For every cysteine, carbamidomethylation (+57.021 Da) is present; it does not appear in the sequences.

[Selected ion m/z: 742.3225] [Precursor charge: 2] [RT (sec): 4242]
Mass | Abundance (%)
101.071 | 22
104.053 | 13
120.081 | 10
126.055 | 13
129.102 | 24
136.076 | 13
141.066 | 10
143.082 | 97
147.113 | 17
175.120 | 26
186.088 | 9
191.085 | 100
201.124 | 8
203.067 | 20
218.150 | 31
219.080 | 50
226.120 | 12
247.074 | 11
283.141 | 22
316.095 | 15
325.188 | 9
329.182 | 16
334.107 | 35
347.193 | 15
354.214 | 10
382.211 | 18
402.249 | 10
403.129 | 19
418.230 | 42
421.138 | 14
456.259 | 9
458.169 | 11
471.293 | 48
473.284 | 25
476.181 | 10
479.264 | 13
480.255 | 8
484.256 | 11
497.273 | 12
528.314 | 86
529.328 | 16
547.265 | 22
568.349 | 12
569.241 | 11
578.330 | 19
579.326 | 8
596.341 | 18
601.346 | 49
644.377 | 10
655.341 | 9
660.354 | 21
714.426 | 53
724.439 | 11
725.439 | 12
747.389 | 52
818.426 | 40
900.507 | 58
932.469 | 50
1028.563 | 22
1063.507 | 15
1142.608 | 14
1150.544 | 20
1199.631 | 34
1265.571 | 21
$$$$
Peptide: SMDSMNASLEAEAK
Confidence: 99%
PTMs: none; Theoretical neutral mass: 1482.6330 Da; Bond coverage: 11 of 13; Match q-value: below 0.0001; Order not shown by the fragments: S1-M2, L9-E10
Fragment matches: 191.085 is a2, 747.389 is y7, 219.080 is b2, 932.469 is y9, 418.230 is y4, 818.426 is y8, 334.107 is b3, 218.150 is y2, 129.102 is y1-H2O, 1265.571 is y12, 660.354 is y6, 1150.544 is y11, 403.129 is b4-H2O, 147.113 is y1, 329.182 is y3-H2O, 347.193 is y3, 1063.507 is y10, 316.095 is b3-H2O, 421.138 is b4, 104.053 is M immonium, 201.124 is y2-NH3

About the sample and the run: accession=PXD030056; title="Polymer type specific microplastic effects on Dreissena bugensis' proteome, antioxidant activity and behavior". Source organism: Dreissena rostriformis bugensis. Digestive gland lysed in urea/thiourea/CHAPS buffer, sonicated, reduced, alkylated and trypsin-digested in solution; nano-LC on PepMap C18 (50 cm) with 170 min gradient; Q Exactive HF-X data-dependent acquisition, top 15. Sample details: material: digestive gland. Protein cleavage by trypsin. Instrument for these spectra: Q Exactive HF-X.